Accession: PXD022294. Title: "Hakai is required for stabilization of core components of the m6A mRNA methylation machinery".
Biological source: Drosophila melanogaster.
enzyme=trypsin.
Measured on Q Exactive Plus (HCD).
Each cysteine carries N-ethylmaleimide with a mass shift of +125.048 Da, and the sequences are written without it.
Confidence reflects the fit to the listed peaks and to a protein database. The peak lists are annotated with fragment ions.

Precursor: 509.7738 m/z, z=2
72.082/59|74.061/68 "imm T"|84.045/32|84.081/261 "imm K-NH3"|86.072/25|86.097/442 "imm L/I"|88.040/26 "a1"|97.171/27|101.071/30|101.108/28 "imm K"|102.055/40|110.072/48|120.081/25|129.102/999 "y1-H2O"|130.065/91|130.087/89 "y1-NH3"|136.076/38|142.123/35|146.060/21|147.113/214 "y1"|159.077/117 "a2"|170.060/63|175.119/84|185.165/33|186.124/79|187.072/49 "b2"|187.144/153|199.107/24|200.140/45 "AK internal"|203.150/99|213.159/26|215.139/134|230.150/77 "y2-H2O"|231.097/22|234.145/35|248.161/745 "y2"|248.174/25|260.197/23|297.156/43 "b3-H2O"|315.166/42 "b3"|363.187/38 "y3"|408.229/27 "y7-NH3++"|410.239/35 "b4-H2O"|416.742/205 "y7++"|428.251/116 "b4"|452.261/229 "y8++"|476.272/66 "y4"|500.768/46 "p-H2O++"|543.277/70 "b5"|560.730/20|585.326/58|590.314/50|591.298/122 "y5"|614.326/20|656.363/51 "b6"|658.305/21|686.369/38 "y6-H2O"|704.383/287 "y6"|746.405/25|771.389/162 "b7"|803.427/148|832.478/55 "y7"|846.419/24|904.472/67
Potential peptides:
* DAKLDLDTK [99%]
PTMs: none
Formula: C43H75N11O17
Explained intensity: 74%
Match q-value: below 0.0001
Protein's organism: Drosophila melanogaster